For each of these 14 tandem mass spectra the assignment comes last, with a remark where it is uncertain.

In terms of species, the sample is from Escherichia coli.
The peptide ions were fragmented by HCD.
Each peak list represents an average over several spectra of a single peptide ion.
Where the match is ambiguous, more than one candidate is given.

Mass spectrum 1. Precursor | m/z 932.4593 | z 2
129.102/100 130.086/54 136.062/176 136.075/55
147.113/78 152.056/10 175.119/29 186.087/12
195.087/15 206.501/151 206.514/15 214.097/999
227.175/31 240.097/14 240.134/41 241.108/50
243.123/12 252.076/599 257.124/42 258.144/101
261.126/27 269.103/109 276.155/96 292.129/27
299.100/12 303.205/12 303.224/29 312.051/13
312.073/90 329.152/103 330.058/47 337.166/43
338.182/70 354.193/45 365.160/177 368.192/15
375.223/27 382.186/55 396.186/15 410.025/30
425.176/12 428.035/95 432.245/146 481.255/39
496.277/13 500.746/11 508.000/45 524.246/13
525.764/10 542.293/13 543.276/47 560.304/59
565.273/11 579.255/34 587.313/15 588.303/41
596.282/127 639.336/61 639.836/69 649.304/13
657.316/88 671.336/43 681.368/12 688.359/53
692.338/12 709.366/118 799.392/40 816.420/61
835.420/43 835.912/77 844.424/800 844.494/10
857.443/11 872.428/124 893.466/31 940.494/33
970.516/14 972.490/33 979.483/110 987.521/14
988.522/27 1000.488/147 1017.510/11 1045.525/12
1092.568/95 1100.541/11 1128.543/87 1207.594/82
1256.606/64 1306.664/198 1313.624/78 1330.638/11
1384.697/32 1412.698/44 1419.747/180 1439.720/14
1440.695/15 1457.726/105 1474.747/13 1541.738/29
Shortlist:
1. ARH(ph)LVDLYQQQGVEK 99%
Marked peaks:
| m/z | ion |
|---|---|
| 1306.664 | y11+ |
| 1419.747 | y12+ |
| 432.245 | y4+ |
| 979.483 | y8+ |
| 258.144 | y2-H2O+ |
| 129.102 | y1-H2O+ |
| 276.155 | y2+ |
| 1092.568 | y9+ |
| 657.316 | b5+ |
| 1207.594 | y10+ |
| 147.113 | y1+ |
| 816.420 | y7+ |
| 560.304 | y5+ |
| 136.075 | imm Y |
| 130.086 | y1-NH3+ |
| 688.359 | y6+ |
| 543.276 | y5-NH3+ |
| 671.336 | y6-NH3+ |
| 799.392 | y7-NH3+ |
| 375.223 | y3+ |
| 542.293 | y5-H2O+ |

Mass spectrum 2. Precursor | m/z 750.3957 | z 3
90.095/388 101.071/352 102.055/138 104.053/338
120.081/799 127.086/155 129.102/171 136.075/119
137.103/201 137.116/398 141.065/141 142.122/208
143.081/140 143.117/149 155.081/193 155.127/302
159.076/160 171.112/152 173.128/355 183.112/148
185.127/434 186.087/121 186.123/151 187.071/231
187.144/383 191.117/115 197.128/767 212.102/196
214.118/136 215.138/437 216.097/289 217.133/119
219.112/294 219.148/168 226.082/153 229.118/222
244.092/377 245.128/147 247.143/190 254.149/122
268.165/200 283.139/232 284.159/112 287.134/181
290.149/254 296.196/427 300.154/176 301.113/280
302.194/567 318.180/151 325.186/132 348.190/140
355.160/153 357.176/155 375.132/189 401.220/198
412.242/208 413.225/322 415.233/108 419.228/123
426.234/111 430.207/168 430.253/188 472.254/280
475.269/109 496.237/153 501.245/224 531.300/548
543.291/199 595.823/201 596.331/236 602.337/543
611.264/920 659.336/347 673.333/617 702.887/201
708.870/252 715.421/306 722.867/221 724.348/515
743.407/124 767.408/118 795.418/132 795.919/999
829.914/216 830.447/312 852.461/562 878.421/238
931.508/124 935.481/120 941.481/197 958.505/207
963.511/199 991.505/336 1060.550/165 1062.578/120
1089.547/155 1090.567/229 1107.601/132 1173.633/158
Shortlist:
1. ITVFAAASLTNAMQDIATQFK(+8) 99%
Marked peaks:
| m/z | ion |
|---|---|
| 120.081 | imm F |
| 197.128 | b2-H2O+ |
| 302.194 | y2+ |
| 531.300 | y4+ |
| 602.337 | y5+ |
| 215.138 | b2+ |
| 296.196 | b3-H2O+ |
| 137.116 | y1-H2O+ |
| 187.144 | a2+ |
| 101.071 | imm Q |
| 104.053 | imm M |
| 413.225 | y3-NH3+ |
| 830.447 | y7+ |
| 715.421 | y6+ |
| 155.127 | y1+ |
| 290.149 | FAA internal |
| 412.242 | y3-H2O+ |
| 958.505 | y8+ |
| 941.481 | y8-NH3+ |
| 375.132 | MQD internal |
| 430.253 | y3+ |
| 287.134 | TNA internal |
| 300.154 | DIA internal |
| 357.176 | QDI internal |
| 1089.547 | y9+ |
| 318.180 | VFA internal |
| 348.190 | TVF internal |
| 214.118 | AAA internal |
| 743.407 | b8-H2O+ |
| 419.228 | TVFA internal |

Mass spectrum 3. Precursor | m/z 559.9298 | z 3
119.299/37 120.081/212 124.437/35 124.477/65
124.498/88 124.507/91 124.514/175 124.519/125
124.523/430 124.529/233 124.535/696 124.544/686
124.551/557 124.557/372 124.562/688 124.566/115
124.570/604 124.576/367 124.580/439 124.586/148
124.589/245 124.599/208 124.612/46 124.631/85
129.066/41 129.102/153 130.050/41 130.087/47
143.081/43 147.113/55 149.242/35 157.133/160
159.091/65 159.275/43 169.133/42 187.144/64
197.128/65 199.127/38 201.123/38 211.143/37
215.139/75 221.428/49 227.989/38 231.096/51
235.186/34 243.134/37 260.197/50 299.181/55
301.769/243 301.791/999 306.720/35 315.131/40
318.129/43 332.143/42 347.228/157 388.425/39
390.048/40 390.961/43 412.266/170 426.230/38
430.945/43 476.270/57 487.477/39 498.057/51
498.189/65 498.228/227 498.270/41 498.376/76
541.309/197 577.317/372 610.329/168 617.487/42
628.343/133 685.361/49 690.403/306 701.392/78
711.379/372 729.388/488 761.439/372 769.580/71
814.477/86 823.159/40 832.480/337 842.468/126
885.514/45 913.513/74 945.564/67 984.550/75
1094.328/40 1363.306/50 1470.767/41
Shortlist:
1. AALES(ph)T(ph)LAAITESLK 90%
Marked peaks:
| m/z | ion |
|---|---|
| 761.439 | y7+ |
| 577.317 | y5+ |
| 832.480 | y8+ |
| 690.403 | y6+ |
| 347.228 | y3+ |
| 129.102 | y1-H2O+ |
| 945.564 | y9+ |
| 476.270 | y4+ |
| 147.113 | y1+ |
| 260.197 | y2+ |
| 130.087 | y1-NH3+ |
| 143.081 | b2+ |

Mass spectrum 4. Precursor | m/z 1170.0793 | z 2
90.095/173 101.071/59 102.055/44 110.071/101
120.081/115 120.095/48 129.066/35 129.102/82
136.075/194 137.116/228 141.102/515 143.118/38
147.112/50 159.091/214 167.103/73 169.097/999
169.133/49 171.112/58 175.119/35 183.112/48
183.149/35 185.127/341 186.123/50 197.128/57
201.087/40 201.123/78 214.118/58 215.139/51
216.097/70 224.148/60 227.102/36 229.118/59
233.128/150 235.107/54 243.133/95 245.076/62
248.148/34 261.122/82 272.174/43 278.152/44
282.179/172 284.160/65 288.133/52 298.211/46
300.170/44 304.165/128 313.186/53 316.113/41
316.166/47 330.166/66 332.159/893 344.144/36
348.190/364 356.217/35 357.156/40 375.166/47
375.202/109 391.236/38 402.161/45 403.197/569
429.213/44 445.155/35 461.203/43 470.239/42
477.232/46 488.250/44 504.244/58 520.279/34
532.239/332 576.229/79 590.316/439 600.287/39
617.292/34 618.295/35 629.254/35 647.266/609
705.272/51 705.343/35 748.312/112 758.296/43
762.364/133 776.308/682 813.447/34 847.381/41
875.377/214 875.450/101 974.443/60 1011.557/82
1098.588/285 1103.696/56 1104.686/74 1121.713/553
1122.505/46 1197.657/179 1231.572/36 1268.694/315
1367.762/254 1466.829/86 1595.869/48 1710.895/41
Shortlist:
1. (cam)-AGFAE(cam)DEVVAVSKLGDIEYR(cam) 35%
2. (cam)-AGFAED(cam)EVVAVSKLGDIEYR(cam) 5%
3. none of these 60%
The site of the modification is ambiguous.
Marked peaks under the best match:
| m/z | ion |
|---|---|
| 136.075 | imm Y |
| 120.081 | imm F |
| 875.450 | y15++ |
| 101.071 | a1+ |
| 705.272 | b6+ |
| 102.055 | imm E |
| 129.066 | b1+ |

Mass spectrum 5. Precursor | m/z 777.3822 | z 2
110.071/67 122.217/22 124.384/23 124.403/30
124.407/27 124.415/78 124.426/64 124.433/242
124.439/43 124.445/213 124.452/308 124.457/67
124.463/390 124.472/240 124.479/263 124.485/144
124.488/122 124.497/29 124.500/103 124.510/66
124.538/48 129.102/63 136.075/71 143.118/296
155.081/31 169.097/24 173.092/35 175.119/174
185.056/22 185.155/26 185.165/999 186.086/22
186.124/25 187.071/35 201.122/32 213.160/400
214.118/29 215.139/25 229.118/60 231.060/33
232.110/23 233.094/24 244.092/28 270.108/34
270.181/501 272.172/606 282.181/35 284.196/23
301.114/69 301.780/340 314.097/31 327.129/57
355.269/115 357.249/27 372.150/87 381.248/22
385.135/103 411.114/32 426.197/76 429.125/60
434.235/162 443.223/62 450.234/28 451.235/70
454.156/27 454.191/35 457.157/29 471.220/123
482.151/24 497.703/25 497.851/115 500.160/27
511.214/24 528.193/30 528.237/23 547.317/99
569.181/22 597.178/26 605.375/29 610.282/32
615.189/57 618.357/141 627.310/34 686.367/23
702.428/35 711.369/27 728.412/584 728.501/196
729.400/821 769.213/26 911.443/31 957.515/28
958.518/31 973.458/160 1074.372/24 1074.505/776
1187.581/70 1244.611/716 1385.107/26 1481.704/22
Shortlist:
1. VIGIT(ph)NEEAISTAR 90%
Marked peaks:
| m/z | ion |
|---|---|
| 185.165 | a2+ |
| 270.181 | b3+ |
| 213.160 | b2+ |
| 175.119 | y1+ |
| 434.235 | y4+ |
| 973.458 | y9-NH3+ |
| 618.357 | y6+ |
| 547.317 | y5+ |
| 284.196 | IGI internal |

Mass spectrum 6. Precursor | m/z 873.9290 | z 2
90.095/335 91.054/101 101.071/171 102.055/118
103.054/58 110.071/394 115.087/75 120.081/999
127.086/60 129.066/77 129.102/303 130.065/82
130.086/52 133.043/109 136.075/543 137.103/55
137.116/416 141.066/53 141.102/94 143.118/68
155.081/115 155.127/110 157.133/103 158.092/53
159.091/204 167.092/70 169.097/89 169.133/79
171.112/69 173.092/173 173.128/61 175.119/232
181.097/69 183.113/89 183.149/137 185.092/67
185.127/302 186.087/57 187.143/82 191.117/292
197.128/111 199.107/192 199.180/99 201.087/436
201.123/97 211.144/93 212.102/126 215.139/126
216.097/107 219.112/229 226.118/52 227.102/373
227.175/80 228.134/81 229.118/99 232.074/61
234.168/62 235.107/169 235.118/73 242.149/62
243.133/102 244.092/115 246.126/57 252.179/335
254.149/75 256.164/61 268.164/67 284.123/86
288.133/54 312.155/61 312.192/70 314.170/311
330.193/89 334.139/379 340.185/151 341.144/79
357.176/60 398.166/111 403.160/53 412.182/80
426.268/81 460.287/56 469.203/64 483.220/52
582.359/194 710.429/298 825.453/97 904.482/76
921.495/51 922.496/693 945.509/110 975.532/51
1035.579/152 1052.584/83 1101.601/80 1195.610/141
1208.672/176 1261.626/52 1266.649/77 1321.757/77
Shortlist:
1. AFDFAC(cam)LPNEGVGLAR(+10) 99%
Marked peaks:
| m/z | ion |
|---|---|
| 120.081 | imm F |
| 922.496 | y9+ |
| 334.139 | b3+ |
| 185.127 | y1+ |
| 191.117 | a2+ |
| 219.112 | b2+ |
| 582.359 | y6+ |
| 1035.579 | y10+ |
| 1195.610 | y11+ |
| 102.055 | imm E |
| 398.166 | PNEG internal |
| 133.043 | imm C(cam) |
| 426.268 | y4+ |
| 341.144 | PNE internal |
| 1266.649 | y12+ |
| 904.482 | y9-H2O+ |
| 242.149 | GLA internal |
| 256.164 | y2+ |

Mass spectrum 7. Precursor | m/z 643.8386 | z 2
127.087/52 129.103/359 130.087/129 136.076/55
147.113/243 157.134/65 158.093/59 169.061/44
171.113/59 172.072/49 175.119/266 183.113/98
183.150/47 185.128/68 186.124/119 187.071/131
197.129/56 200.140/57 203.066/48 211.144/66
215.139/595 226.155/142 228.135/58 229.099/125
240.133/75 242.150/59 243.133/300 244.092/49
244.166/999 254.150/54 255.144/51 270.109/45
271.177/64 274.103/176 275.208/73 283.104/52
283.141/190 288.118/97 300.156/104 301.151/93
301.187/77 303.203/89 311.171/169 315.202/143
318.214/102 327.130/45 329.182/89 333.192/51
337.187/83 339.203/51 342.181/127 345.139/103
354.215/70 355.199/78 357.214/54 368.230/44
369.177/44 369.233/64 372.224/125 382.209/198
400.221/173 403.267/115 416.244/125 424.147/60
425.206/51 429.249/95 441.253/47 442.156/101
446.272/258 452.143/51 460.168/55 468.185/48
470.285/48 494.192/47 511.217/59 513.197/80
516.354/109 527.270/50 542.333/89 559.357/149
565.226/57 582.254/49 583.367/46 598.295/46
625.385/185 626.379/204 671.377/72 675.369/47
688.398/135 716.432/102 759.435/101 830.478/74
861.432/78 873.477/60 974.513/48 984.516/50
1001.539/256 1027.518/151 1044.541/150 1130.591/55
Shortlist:
1. LEGNNAELGAK(carb)K 99%
Marked peaks:
| m/z | ion |
|---|---|
| 215.139 | a2+ |
| 129.103 | y1-H2O+ |
| 243.133 | b2+ |
| 446.272 | y4+ |
| 147.113 | y1+ |
| 1027.518 | y10-NH3+ |
| 1044.541 | y10+ |
| 559.357 | y5+ |
| 688.398 | y6+ |
| 130.087 | y1-NH3+ |
| 372.224 | y3-NH3+ |
| 300.156 | b3+ |
| 318.214 | y2+ |
| 759.435 | y7+ |
| 429.249 | y4-NH3+ |
| 542.333 | y5-NH3+ |
| 301.187 | y2-NH3+ |
| 671.377 | y6-NH3+ |
| 873.477 | y8+ |
| 511.217 | b5-NH3+ |
| 242.150 | LGA internal |
| 582.254 | b6-NH3+ |

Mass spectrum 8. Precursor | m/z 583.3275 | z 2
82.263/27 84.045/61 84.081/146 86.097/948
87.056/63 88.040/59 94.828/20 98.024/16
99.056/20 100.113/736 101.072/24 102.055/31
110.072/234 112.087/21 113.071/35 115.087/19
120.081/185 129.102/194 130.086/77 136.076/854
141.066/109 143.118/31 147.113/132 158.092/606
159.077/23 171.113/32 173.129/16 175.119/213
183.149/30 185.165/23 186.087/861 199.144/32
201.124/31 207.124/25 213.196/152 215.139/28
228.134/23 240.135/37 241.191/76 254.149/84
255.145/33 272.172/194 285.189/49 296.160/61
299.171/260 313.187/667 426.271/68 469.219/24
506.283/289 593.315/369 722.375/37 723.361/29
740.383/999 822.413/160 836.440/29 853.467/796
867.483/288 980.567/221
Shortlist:
1. NAI(me)IFSPHPR 99%
Marked peaks:
| m/z | ion |
|---|---|
| 740.383 | y6+ |
| 86.097 | imm L/I |
| 186.087 | b2+ |
| 853.467 | y7+ |
| 313.187 | b3+ |
| 158.092 | a2+ |
| 593.315 | y5+ |
| 506.283 | y4+ |
| 110.072 | imm H |
| 980.567 | y8+ |
| 175.119 | y1+ |
| 272.172 | y2+ |
| 120.081 | imm F |
| 213.196 | I(me)I-CO internal |
| 241.191 | I(me)I internal |
| 426.271 | b4+ |
| 87.056 | a1+ |
| 296.160 | b3-NH3+ |
| 285.189 | a3+ |
| 722.375 | y6-H2O+ |
| 255.145 | y2-NH3+ |
| 199.144 | AI(me) internal |
| 836.440 | y7-NH3+ |
| 723.361 | y6-NH3+ |
| 469.219 | FSPH internal |
| 112.087 | imm R-NH3 |

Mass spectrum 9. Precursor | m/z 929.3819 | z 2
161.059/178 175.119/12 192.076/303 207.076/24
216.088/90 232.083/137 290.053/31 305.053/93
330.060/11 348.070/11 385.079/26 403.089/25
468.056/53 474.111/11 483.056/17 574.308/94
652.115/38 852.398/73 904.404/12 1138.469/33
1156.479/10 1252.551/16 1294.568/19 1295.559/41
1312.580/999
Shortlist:
1. H(ph)DGRHAHDYDYVHR 90%
Marked peaks:
| m/z | ion |
|---|---|
| 1312.580 | y10+ |
| 574.308 | y4+ |
| 305.053 | a2+ |
| 852.398 | y6+ |
| 1295.559 | y10-NH3+ |
| 1294.568 | y10-H2O+ |
| 175.119 | y1+ |

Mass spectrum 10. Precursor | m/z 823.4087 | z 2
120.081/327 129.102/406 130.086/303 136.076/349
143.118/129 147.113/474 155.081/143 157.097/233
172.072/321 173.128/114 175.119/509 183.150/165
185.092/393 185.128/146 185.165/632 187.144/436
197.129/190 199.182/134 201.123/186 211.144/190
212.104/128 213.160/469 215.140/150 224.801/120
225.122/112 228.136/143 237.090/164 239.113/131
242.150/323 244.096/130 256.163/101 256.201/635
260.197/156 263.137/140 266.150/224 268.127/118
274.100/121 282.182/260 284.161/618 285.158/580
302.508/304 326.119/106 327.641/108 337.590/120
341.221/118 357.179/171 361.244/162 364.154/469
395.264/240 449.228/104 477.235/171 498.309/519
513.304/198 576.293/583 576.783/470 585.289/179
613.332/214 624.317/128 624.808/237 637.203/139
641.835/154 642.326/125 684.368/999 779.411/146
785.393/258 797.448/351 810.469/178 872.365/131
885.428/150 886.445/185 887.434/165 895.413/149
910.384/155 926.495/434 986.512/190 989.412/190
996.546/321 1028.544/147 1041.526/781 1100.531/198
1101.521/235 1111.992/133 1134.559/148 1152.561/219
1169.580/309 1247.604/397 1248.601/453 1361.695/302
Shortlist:
1. VLC(triox)LQDEIADHTLK 99%
Marked peaks:
| m/z | ion |
|---|---|
| 684.368 | y6+ |
| 1041.526 | y9+ |
| 185.165 | a2+ |
| 576.293 | y10-H2O++ |
| 498.309 | y4+ |
| 147.113 | y1+ |
| 576.783 | y10-NH3++ |
| 213.160 | b2+ |
| 364.154 | b3+ |
| 926.495 | y8+ |
| 129.102 | y1-H2O+ |
| 797.448 | y7+ |
| 1169.580 | y10+ |
| 130.086 | y1-NH3+ |
| 1152.561 | y10-NH3+ |
| 613.332 | y5+ |
| 585.289 | y10++ |
| 357.179 | LQD internal |
| 477.235 | b4+ |
| 361.244 | y3+ |
| 260.197 | y2+ |
| 641.835 | y11++ |
| 642.326 | y11++ M+1 |

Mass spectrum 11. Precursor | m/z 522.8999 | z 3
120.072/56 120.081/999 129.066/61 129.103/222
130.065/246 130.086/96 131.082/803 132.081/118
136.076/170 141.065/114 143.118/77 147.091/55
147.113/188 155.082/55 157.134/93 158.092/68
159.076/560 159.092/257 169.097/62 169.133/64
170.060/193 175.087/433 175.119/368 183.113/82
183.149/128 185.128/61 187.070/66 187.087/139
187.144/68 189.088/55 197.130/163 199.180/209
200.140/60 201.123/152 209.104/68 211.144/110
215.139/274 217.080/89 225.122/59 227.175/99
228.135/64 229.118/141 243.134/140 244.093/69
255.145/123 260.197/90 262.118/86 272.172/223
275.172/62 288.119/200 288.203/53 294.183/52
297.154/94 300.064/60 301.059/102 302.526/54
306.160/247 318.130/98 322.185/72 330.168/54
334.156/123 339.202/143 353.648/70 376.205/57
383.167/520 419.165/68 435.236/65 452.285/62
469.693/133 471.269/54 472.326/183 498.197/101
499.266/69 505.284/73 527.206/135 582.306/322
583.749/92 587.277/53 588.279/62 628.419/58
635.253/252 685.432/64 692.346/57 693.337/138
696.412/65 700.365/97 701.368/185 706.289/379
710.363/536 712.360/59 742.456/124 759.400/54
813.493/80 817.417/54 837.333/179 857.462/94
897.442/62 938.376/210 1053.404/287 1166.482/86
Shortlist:
1. SAELLDTMAHDY(no2)R 99%
Marked peaks:
| m/z | ion |
|---|---|
| 131.082 | a2+ |
| 159.076 | b2+ |
| 383.167 | y2+ |
| 706.289 | y5+ |
| 175.119 | y1+ |
| 1053.404 | y8+ |
| 635.253 | y4+ |
| 938.376 | y7+ |
| 288.119 | b3+ |
| 837.333 | y6+ |
| 136.076 | imm Y |
| 527.206 | y8++ |
| 469.693 | y7++ |
| 141.065 | b2-H2O+ |
| 498.197 | y3+ |
| 318.130 | y4++ |
| 583.749 | y9++ |
| 1166.482 | y9+ |
| 353.648 | y5++ |
| 419.165 | y6++ |
| 158.092 | y1-NH3+ |
| 330.168 | LDT internal |

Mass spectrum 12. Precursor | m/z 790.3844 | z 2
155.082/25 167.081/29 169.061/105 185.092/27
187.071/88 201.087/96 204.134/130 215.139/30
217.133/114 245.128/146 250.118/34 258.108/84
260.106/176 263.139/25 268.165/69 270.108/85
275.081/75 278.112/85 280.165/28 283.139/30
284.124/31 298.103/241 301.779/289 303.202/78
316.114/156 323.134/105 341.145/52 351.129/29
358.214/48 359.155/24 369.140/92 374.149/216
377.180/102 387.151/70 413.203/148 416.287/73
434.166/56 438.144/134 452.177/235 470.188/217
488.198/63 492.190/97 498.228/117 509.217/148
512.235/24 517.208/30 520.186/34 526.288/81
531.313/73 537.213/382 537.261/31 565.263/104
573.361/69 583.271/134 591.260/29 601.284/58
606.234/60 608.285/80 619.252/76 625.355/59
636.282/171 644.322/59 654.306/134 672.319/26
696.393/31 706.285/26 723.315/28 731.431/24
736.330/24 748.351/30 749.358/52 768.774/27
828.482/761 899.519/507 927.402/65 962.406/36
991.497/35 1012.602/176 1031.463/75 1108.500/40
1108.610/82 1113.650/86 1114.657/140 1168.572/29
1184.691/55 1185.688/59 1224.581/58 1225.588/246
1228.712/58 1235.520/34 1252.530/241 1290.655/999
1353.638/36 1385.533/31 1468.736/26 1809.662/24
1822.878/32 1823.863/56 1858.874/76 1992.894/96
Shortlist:
1. EGEAT(ph)LAPSLDLVGK 99%
Marked peaks:
| m/z | ion |
|---|---|
| 828.482 | y8+ |
| 899.519 | y9+ |
| 298.103 | b3-H2O+ |
| 470.188 | b5-H3PO4+ |
| 1012.602 | y10+ |
| 316.114 | b3+ |
| 413.203 | PSLD internal |
| 583.271 | b6-H3PO4+ |
| 654.306 | b7-H3PO4+ |
| 204.134 | y2+ |
| 169.061 | b2-H2O+ |
| 369.140 | b4-H2O+ |
| 187.071 | b2+ |
| 258.108 | GEA internal |
| 526.288 | PSLDL internal |
| 303.202 | y3+ |
| 531.313 | y5+ |
| 416.287 | y4+ |
| 387.151 | b4+ |
| 625.355 | PSLDLV internal |
| 731.431 | y7+ |
| 359.155 | a4+ |

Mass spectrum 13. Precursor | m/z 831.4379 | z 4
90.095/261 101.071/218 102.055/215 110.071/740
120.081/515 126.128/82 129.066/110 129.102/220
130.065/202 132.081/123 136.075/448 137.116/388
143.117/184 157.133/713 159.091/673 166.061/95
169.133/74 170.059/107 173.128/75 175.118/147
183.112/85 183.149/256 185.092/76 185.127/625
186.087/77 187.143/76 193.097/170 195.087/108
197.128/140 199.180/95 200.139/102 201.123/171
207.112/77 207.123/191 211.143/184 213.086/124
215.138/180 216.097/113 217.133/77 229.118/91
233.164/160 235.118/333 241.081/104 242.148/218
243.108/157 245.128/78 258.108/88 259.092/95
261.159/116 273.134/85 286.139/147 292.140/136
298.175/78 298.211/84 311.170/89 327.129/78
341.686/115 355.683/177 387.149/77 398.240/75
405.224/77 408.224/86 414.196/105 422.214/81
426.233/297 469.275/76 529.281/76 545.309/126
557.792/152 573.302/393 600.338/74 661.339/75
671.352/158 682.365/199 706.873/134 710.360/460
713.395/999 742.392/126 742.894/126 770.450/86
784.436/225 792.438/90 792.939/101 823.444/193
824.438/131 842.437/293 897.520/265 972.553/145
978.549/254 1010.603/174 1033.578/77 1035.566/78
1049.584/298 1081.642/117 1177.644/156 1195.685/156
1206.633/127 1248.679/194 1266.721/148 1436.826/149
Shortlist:
1. ALLTNVHGLNLENWQEELAQAK(+8)EPFNLGR(+10) 90%
Marked peaks:
| m/z | ion |
|---|---|
| 713.395 | y6+ |
| 110.071 | imm H |
| 157.133 | a2+ |
| 159.091 | imm W |
| 185.127 | b2+ |
| 120.081 | imm F |
| 1049.584 | y9+ |
| 842.437 | y7+ |
| 978.549 | y8+ |
| 101.071 | imm Q |
| 242.148 | y2+ |
| 102.055 | imm E |
| 1248.679 | y11+ |
| 1177.644 | y10+ |
| 298.211 | b3+ |
| 422.214 | HGLN internal |
| 387.149 | QEE internal |
| 1033.578 | b10+ |
| 469.275 | y4+ |
| 529.281 | PFNLG internal |
| 398.240 | GLNL internal |

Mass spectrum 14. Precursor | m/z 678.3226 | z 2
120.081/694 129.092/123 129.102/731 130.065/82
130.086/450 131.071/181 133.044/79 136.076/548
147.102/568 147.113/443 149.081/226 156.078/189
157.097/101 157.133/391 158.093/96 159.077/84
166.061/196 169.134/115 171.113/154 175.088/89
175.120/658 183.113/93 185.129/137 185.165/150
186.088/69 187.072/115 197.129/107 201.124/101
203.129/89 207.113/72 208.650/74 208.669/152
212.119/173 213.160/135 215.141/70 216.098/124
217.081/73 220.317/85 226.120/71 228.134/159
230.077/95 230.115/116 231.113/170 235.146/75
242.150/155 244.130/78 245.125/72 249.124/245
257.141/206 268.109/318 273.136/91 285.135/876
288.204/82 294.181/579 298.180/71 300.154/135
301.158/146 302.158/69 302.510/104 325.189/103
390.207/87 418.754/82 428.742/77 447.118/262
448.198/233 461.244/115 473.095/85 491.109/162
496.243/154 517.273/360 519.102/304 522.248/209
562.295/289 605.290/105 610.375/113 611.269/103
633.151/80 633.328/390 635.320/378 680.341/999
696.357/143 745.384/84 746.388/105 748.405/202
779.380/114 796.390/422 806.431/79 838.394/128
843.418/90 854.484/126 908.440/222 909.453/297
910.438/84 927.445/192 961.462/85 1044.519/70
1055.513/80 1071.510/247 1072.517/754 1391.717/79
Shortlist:
1. FHYYLDLNDR 99%
Marked peaks:
| m/z | ion |
|---|---|
| 285.135 | b2+ |
| 120.081 | imm F |
| 175.120 | y1+ |
| 136.076 | imm Y |
| 517.273 | y4+ |
| 1071.510 | y8+ |
| 448.198 | b3+ |
| 908.440 | y7+ |
| 257.141 | a2+ |
| 158.093 | y1-NH3+ |
| 745.384 | y6+ |